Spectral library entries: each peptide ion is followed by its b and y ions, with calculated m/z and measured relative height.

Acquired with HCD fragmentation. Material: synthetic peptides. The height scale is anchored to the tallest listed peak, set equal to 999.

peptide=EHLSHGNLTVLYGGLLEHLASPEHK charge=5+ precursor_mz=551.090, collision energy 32
[1201.632, 16] b11,[1160.606, 42] y10,[1088.548, 103] b10,[1047.522, 108] y9,[1042.550, 19] b19++,[989.480, 78] b9,[918.479, 150] y8,[888.432, 55] b8,[832.444, 42] y15++,[781.420, 204] y7,
[775.902, 429] y14++,[775.348, 38] b7,[739.873, 15] b14++,[711.362, 18] b13++,[695.369, 285] b19+++,[694.370, 999] y13++,[668.336, 273] y6,[665.859, 221] y12++,[661.305, 12] b6,[637.349, 81] y11++,
[604.284, 16] b5,[601.320, 182] b11++,[597.299, 180] y5,[588.321, 11] y16+++,[580.807, 258] y10++,[544.778, 479] b10++,[531.279, 44] b15+++,[524.265, 107] y9++,[517.604, 39] y14+++,[510.267, 209] y4,
[495.244, 613] b9++,[467.225, 8] b4,[459.743, 167] y8++,[444.720, 231] b8++,[425.235, 20] y11+++,[413.214, 30] y3,[401.216, 32] b11+++,[388.178, 141] b7++,[380.193, 124] b3,[330.498, 10] b9+++,
[284.172, 228] y2,[267.109, 133] b2,[255.637, 16] y4++,[147.113, 72] y1

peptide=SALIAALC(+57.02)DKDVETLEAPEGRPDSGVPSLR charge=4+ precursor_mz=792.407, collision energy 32
[1487.741, 21] b14,[1386.693, 43] b13,[1264.108, 21] y23++,[1257.651, 84] b12,[1184.093, 29] y22++,[1158.582, 135] b11,[1126.579, 21] y21++,[1062.532, 79] y20++,[1043.555, 6] b10,[1005.019, 48] y19++,
[1003.517, 39] y28+++,[965.822, 77] y27+++,[955.484, 190] y18++,[928.127, 274] y26+++,[927.489, 57] y9,[915.460, 9] b9,[904.448, 118] y25+++,[899.113, 42] b26+++,[890.963, 254] y17++,[880.769, 83] y24+++,
[865.438, 8] b16++,[843.075, 92] y23+++,[840.439, 191] y16++,[800.433, 14] b8,[789.731, 10] y22+++,[783.897, 821] y15++,[751.389, 21] y21+++,[744.374, 41] b14++,[719.376, 637] y14++,[715.410, 130] y7,
[693.850, 34] b13++,[683.857, 999] y13++,[640.403, 27] b7,[635.331, 39] y12++,[629.329, 14] b12++,[579.795, 50] b11++,[570.810, 158] y11++,[542.299, 9] y10++,[527.319, 74] b6,[479.920, 8] y14+++,
[472.288, 51] y4,[456.282, 37] b5,[456.241, 43] y13+++,[385.245, 83] b4,[272.160, 305] b3,[236.648, 15] y4++,[175.119, 63] y1,[159.076, 63] b2

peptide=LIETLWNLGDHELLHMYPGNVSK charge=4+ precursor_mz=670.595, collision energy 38
[1524.763, 19] y13,[1421.706, 27] b12,[1387.704, 37] y12,[1292.663, 25] b11,[1258.661, 52] y11,[1145.577, 62] y10,[1055.512, 92] y18++,[1032.493, 166] y9,[962.473, 152] y17++,[905.451, 136] y16++,
[895.434, 173] y8,[848.909, 146] y15++,[820.398, 25] y14++,[775.388, 18] y20+++,[764.394, 317] y7,[762.885, 135] y13++,[704.011, 27] y18+++,[694.356, 27] y12++,[641.984, 14] y17+++,[601.330, 999] y6,
[573.292, 31] y10++,[516.750, 106] y9++,[508.926, 12] y13+++,[504.278, 98] y5,[457.266, 49] b4,[447.256, 48] y4,[356.218, 60] b3,[333.213, 105] y3,[301.169, 28] y6++,[234.145, 341] y2,
[227.175, 524] b2,[147.113, 146] y1

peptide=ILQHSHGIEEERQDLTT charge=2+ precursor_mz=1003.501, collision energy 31
[1779.826, 26] y15,[1651.767, 116] y14,[1514.708, 587] y13,[1427.676, 586] y12,[1290.617, 764] y11,[1273.617, 112] b11,[1233.596, 131] y10,[1144.575, 129] b10,[1120.512, 308] y9,[1015.532, 138] b9,
[991.469, 215] y8,[946.958, 366] y16++,[943.971, 377] b16++,[893.448, 377] b15++,[890.416, 368] y15++,[886.489, 171] b8,[862.427, 301] y7,[836.906, 999] b14++,[826.387, 858] y14++,[779.392, 79] b13++,
[773.405, 154] b7,[757.858, 133] y13++,[733.384, 202] y6,[716.384, 247] b6,[714.342, 161] y12++,[579.325, 395] b5,[492.293, 347] b4,[449.224, 21] y4,[355.234, 191] b3,[227.175, 114] b2